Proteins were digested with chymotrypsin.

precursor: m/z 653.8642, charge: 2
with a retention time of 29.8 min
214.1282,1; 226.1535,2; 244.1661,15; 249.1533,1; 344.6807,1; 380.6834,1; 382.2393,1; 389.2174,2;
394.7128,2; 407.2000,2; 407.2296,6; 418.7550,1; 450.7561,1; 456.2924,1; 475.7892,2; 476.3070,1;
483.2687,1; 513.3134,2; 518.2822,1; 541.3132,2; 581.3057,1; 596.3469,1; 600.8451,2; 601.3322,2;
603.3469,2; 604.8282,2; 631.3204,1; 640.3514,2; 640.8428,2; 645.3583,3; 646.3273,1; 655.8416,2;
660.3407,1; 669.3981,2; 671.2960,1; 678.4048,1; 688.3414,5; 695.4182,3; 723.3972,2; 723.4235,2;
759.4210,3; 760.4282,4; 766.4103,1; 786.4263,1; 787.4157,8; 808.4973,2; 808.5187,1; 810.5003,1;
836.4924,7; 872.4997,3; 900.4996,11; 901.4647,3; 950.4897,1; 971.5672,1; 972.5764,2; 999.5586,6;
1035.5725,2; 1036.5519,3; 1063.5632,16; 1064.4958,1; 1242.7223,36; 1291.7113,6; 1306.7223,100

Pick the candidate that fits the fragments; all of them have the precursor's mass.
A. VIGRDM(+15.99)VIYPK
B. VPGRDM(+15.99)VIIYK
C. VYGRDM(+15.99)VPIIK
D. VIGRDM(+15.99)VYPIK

Answer: A (VIGRDM(+15.99)VIYPK).

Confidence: very high, 99%
Explained peaks: 1306.7223 -> prec; 1063.5632 -> b9; 244.1661 -> y2; 900.4996 -> b8; 787.4157 -> b7; 407.2296 -> y3; 999.5586 -> b9-CH4SO; 688.3414 -> b6; 872.4997 -> a8; 759.4210 -> a7; 645.3583 -> prec-NH3²⁺; 541.3132 -> b5; 1035.5725 -> a9; 226.1535 -> y2-H2O; 389.2174 -> y3-H2O; 513.3134 -> a5; 344.6807 -> b6²⁺; 766.4103 -> y6; 450.7561 -> b8²⁺